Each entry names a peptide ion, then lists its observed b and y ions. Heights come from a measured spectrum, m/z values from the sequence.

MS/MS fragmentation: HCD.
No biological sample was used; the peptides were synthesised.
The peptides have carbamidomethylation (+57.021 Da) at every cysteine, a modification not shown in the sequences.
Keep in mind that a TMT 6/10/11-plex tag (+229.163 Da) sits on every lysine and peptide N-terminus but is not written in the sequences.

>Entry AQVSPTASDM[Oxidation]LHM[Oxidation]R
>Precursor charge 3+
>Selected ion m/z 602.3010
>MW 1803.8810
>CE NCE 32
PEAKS
175.12	0.130 (y1)
230.11	0.040 (y3++)
286.65	0.030 (y4++)
301.21	0.410 (b1)
322.15	0.100 (y2)
360.17	0.060 (y5++)
417.68	0.040 (y6++)
429.27	0.380 (b2)
459.21	0.150 (y3)
461.20	0.120 (y7++)
496.72	0.070 (y8++)
528.33	0.560 (b3)
547.24	0.030 (y9++)
572.30	0.090 (y4)
595.77	0.120 (y10++)
615.37	1.000 (b4)
639.28	0.030 (y11++)
719.33	0.060 (y5)
742.37	0.040 (b12++)
813.47	0.160 (b6)
815.89	0.020 (b13++)
834.36	0.070 (y6)
884.50	0.090 (b7)
921.39	0.180 (y7)
971.54	0.040 (b8)
992.43	0.110 (y8)
1086.56	0.060 (b9)
1093.48	0.050 (y9)
1190.53	0.070 (y10)
//

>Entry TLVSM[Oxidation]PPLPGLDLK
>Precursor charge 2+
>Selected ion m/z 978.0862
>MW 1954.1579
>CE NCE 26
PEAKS
376.28	0.125 (y1)
444.30	0.250 (b2)
489.36	0.500 (y2)
543.37	0.500 (b3)
589.87	0.250 (y9++)
630.40	0.250 (b4)
777.44	1.000 (b5)
871.55	0.500 (y6)
1084.63	0.250 (b8)
1178.73	1.000 (y9)
1412.80	0.125 (y11)
1466.81	0.125 (b12)
//

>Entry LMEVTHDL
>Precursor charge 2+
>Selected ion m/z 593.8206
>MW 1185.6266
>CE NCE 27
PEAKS
247.13	0.030 (y2)
343.25	0.020 (b1)
384.19	0.170 (y3)
470.76	0.290 (b6++)
474.29	0.010 (b2)
485.24	0.060 (y4)
528.27	1.000 (b7++)
584.30	0.020 (y5)
603.34	0.070 (b3)
702.41	0.110 (b4)
803.45	0.260 (b5)
940.51	0.010 (b6)
//

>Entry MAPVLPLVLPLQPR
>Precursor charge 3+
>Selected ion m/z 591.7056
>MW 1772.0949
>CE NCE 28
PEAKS
272.17	0.030 (y2)
305.69	0.130 (y5++)
362.23	0.040 (y6++)
432.25	0.110 (b2)
516.83	0.280 (y9++)
610.37	1.000 (y5)
628.37	0.430 (b4)
723.45	0.370 (y6)
741.45	0.970 (b5)
822.52	0.330 (y7)
935.60	0.080 (y8)
951.59	0.110 (b7)
1032.66	0.220 (y9)
1050.66	0.050 (b8)
//

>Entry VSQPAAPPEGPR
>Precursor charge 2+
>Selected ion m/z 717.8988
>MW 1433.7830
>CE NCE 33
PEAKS
175.12	0.200 (y1)
272.17	0.040 (y2)
329.19	0.660 (y3)
329.24	0.460 (b1)
416.27	0.300 (b2)
544.33	0.680 (b3)
555.29	0.030 (y5)
652.34	0.330 (y6)
712.42	0.260 (b5)
723.38	0.070 (y7)
783.46	0.710 (b6)
794.42	0.080 (y8)
880.51	0.030 (b7)
891.47	1.000 (y9)
1019.53	0.130 (y10)
1106.56	0.850 (y11)
//

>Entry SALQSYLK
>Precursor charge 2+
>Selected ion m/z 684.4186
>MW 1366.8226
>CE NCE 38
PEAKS
317.20	0.640 (b1)
370.23	0.070 (y4++)
376.28	0.960 (y1)
388.24	1.000 (b2)
489.36	0.470 (y2)
501.32	0.690 (b3)
629.38	0.570 (b4)
652.42	0.320 (y3)
716.41	0.410 (b5)
739.46	0.470 (y4)
867.51	0.220 (y5)
879.48	0.260 (b6)
980.60	0.130 (y6)
992.56	0.160 (b7)
1051.63	0.080 (y7)
//

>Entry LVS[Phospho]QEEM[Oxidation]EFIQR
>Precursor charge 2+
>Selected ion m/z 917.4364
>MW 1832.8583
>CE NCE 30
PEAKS
175.12	0.700 (y1)
303.18	0.140 (y2)
343.25	1.000 (b1)
416.26	0.130 (y3)
442.32	0.730 (b2)
563.33	0.400 (y4)
692.37	0.080 (y5)
839.41	0.140 (y6)
866.42	0.090 (b5)
968.45	0.100 (y7)
995.46	0.080 (b6)
1097.49	0.070 (y8)
1225.55	0.090 (y9)
//

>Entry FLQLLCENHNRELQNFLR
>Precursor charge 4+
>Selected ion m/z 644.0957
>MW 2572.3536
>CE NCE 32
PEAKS
175.12	0.102 (y1)
377.24	0.122 (b1)
442.91	0.041 (y10+++)
480.92	0.041 (y11+++)
490.32	0.306 (b2)
538.30	0.020 (y8++)
549.31	0.061 (y4)
577.28	0.163 (y13+++)
595.33	0.184 (y9++)
614.97	0.122 (y14+++)
618.38	0.837 (b3)
633.00	0.041 (b13+++)
652.67	0.041 (y15+++)
663.85	0.163 (y10++)
675.69	0.041 (b14+++)
677.37	0.041 (y5)
713.70	0.041 (b15+++)
720.88	0.245 (y11++)
731.47	0.612 (b4)
762.73	0.020 (b16+++)
785.40	0.326 (y12++)
790.46	0.020 (y6)
844.55	0.143 (b5)
865.41	1.000 (y13++)
921.96	0.306 (y14++)
978.50	0.082 (y15++)
//

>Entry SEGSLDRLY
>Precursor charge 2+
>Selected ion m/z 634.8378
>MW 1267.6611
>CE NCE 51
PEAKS
182.08	0.170 (y1)
295.17	0.080 (y2)
317.20	0.380 (b1)
446.24	0.510 (b2)
451.27	0.340 (y3)
503.27	0.690 (b3)
544.30	0.060 (b8++)
566.29	0.040 (y4)
590.30	1.000 (b4)
679.38	0.030 (y5)
703.38	0.090 (b5)
818.41	0.300 (b6)
823.43	0.070 (y7)
//

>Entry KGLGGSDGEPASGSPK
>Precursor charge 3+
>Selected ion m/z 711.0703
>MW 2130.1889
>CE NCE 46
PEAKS
237.17	0.080 (y2++)
294.22	0.030 (b1++)
322.73	0.090 (b2++)
376.28	0.300 (y1)
379.27	0.060 (b3++)
407.78	0.070 (b4++)
436.29	0.060 (b5++)
473.33	1.000 (y2)
479.81	0.050 (b6++)
537.32	0.620 (b7++)
560.36	0.100 (y3)
565.83	0.200 (b8++)
587.43	0.160 (b1)
617.38	0.190 (y4)
630.35	0.150 (b9++)
644.45	0.090 (b2)
678.88	0.050 (b10++)
704.41	0.260 (y5)
757.53	0.050 (b3)
775.45	0.150 (y6)
814.56	0.040 (b4)
871.58	0.040 (b5)
872.50	0.110 (y7)
958.61	0.020 (b6)
1058.57	0.020 (y9)
1073.64	0.180 (b7)
1130.66	0.050 (b8)
1259.70	0.050 (b9)
//

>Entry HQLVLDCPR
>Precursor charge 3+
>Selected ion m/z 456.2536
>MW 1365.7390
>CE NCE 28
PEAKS
175.12	0.040 (y1)
184.12	0.010 (b1++)
248.15	0.790 (b2++)
272.17	0.090 (y2)
304.69	0.750 (b3++)
330.66	0.040 (y5++)
354.22	0.210 (b4++)
367.23	0.360 (b1)
380.19	0.010 (y6++)
410.77	0.020 (b5++)
432.20	0.400 (y3)
468.28	0.040 (b6++)
495.29	0.520 (b2)
547.23	0.380 (y4)
608.37	0.340 (b3)
660.31	1.000 (y5)
707.44	0.090 (b4)
759.38	0.460 (y6)
872.47	0.080 (y7)
//